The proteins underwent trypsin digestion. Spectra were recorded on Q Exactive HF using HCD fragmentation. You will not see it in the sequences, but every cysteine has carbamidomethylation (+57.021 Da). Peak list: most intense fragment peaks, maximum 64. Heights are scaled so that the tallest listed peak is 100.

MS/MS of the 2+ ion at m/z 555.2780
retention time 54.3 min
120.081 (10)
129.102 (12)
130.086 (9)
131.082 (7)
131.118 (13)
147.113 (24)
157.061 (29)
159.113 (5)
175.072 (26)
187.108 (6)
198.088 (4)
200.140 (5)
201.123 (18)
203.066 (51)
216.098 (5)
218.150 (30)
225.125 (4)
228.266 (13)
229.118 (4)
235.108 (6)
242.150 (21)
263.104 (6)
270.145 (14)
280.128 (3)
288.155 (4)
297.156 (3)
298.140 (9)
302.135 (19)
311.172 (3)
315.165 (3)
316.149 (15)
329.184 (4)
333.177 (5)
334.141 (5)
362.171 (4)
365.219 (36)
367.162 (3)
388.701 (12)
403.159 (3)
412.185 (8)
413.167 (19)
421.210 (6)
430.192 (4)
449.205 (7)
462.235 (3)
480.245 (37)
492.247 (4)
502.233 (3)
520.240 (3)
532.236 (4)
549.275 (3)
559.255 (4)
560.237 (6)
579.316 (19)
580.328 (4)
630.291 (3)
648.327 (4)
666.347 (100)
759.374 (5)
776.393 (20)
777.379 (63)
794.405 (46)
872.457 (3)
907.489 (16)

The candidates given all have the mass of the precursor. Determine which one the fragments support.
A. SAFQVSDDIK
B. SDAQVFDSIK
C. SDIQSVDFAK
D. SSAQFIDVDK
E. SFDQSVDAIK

(C)
The b and y ions that match come to 1 for A, 3 for B, 10 for C, 2 for D and 2 for E.

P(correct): 99%
What each peak is: y6 = 666.347, y7-NH3 = 777.379, b2 = 203.066, y7 = 794.405, y4 = 480.245, y3 = 365.219, y2 = 218.150, a2 = 175.072, y1 = 147.113, int IQ = 242.150, y7-H2O = 776.393, int SVD = 302.135, y5 = 579.316, y2-NH3 = 201.123, y8 = 907.489, b3 = 316.149, y1-H2O = 129.102, y7-H2O(2+) = 388.701, immonium F = 120.081, y1-NH3 = 130.086, b3-H2O = 298.140, int SVDF = 449.205, int DF = 263.104, int DF-CO = 235.108, int SV = 187.108, int QS = 216.098, y2-H2O = 200.140, int SV-CO = 159.113, int DFA = 334.141, int QSVD = 430.192, int DI = 229.118, int VDF = 362.171, int IQS = 329.184, int QS-H2O = 198.088, a3 = 288.155, int QSV = 315.165, y4-H2O = 462.235, int QSV-H2O = 297.156, int IQS-H2O = 311.172